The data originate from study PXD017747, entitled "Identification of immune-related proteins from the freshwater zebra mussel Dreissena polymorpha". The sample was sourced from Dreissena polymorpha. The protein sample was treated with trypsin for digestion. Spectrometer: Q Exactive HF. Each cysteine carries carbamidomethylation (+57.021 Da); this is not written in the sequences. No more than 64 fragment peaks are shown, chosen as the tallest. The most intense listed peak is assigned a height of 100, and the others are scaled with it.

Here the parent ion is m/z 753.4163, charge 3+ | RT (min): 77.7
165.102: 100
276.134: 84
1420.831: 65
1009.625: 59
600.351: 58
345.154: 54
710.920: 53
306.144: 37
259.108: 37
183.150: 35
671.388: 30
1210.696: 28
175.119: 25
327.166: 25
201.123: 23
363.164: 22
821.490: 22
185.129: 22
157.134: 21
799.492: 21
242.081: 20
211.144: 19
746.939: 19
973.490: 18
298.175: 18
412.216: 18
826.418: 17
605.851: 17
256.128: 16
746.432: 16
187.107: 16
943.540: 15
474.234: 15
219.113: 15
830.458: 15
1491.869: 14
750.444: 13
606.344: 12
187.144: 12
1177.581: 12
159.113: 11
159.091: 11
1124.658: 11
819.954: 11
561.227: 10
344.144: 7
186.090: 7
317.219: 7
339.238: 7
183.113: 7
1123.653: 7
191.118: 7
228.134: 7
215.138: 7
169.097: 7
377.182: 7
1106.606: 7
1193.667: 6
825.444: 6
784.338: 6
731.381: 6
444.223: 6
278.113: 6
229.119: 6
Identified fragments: 317.219 (y3+ +GIK), 159.113 (y3++), 600.351 (y5+ +PW), 671.388 (y6+ +A), 1009.625 (y9+ +PIK), 1123.653 (y10+ +N), 1210.696 (y11+ +S), 605.851 (y11++), 1420.831 (y13+ +PI), 710.920 (y13++), 1491.869 (y14+ +A), 746.432 (y14++), 276.134 (b2+ +FQ), 363.164 (b3+ +S), 1193.667 (y11-NH3+), 259.108 (b2-NH3+), 345.154 (b3-H2O+), 444.223 (b4-H2O+), 169.097 (int(AP)), 183.113 (int(IS-H2O)), 183.150 (int(PI-CO)), 187.107 (int(SV)), 191.118 (int(AF-CO)), 201.123 (int(IS)), 211.144 (int(PI)), 219.113 (int(AF)), 298.175 (int(PIS)), 306.144 (int(SAF)), 339.238 (int(PIK)), 377.182 (int(SAFA)), 159.091 (W immonium), 746.939 (y14++ isotope)
Peptide: FQSVSAFAPISNPIKAPWGIK
Posterior probability: 0.99
Formula: C108H164N26O27; Monoisotopic mass: 2257.2259 Da; Error: +0.5 ppm; Bond coverage: 10 of 20; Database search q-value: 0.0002; Order not shown by the fragments: F1-Q2, V4-F7, P9-I10, P13-K15, P17-W18, G19-K21